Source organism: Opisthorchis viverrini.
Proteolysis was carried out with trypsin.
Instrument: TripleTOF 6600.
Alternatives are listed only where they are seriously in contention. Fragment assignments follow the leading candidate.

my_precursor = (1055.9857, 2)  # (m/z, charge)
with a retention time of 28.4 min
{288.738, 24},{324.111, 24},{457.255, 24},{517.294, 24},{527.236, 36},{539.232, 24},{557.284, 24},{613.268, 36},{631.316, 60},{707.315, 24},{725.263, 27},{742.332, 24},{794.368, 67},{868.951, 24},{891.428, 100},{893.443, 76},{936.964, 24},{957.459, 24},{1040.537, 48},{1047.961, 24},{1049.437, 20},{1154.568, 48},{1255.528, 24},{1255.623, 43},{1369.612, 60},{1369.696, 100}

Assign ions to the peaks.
{"517.294": "y4", "631.316": "y5", "794.368": "y6", "893.443": "y7", "1040.537": "y8", "1154.568": "y9", "1255.623": "y10", "1369.612": "y11", "891.428": "y14++", "742.332": "b6", "539.232": "b5-NH3", "725.263": "b6-NH3", "527.236": "NPEW internal"}

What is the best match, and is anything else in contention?
1. TNNPEWNTNFVYNDINR: 99%

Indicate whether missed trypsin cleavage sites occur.
Zero.

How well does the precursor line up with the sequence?
The calculated value is m/z 1055.9825, and the resulting error is +3.0 ppm.

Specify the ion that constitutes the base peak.
The ion y14++ accounts for m/z 891.428: the last 14 residues (PEWNTNFVYNDINR), charge 2+.

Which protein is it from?
C2 domain protein (T265_00960, A0A075A017), residues 842 to 858 (other genes whose proteins hold it: 1).